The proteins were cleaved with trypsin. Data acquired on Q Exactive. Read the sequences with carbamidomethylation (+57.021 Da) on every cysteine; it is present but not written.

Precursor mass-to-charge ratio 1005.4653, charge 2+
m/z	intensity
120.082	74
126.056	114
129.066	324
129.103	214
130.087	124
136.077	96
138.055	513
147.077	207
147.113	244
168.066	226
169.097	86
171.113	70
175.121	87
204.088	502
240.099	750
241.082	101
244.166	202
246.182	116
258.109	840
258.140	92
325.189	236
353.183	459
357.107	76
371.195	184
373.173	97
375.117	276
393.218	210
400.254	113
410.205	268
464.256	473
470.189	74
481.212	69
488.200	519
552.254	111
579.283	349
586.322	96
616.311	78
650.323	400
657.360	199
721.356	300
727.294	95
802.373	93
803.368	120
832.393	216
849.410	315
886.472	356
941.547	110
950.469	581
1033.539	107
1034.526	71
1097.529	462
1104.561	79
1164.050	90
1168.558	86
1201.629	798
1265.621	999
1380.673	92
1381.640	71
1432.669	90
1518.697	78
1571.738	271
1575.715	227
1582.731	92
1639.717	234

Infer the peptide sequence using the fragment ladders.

Precursor neutral mass is 2008.916 Da (m/z 1005.4653, charge state 2+).

y ions, from the C-terminus, starting at water plus a proton (19.018):
y1 147.113: +128.095 = K
y2 246.182: +99.069 = V
y3 393.218: +147.036 = M(+15.99)
y4 464.256: +71.038 = A
y5 579.283: +115.027 = D
y6 650.323: +71.040 = A
y7 721.356: +71.033 = A
y8 849.410: +128.054 = Q
y9 950.469: +101.059 = T
y10 1097.529: +147.060 = F
y11 1168.558: +71.029 = A
y12 1265.621: +97.063 = P
y(n) 1639.717: +374.096 = residues left unassigned
From the last y ion to the whole peptide (MH+): 370.21 = residues left unassigned

Reading from the N-terminal end, the b series starts at a proton (1.007):
b2 258.109: +257.102 = a gap consistent with A + W, or C(+57.02) + P, or E + Q
b3 371.195: +113.086 = L/I

Putting the steps together: <257.102>L<374.096>PAFTQAADAM[+15.9949]VK. This is not a full sequence. L = Leu or Ile.

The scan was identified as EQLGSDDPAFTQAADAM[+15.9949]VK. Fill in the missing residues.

Gap 257.102 -> EQ (257.101)
Gap 374.096 -> GSDD (374.107)
Total: 2008.905 Da calculated, 2008.916 Da from the precursor.

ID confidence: firm, 99%
Matched peaks: 1265.62 y12 | 258.11 b2 | 1201.63 y12-CH4SO | 240.10 b2-H2O | 950.47 y9 | 464.26 y4 | 1097.53 y10 | 353.18 b3-H2O | 650.32 y6 | 886.47 y9-CH4SO | 579.28 y5 | 849.41 y8 | 721.36 y7 | 375.12 internal GSDD | 410.21 b4-H2O | 147.11 y1 | 1639.72 y16 | 832.39 y8-NH3 | 129.10 y1-H2O | 393.22 y3 | 657.36 y7-CH4SO | 371.20 b3 | 130.09 y1-NH3 | 246.18 y2 | 400.25 y4-CH4SO | 1033.54 y10-CH4SO | 241.08 b2-NH3 | 373.17 internal LGSD | 586.32 y6-CH4SO | 727.29 b7-H2O | 1582.73 y15 | 1380.67 y13 | 169.10 internal PA | 1168.56 y11 | 616.31 internal PAFTQA | 120.08 immonium F | 171.11 internal LG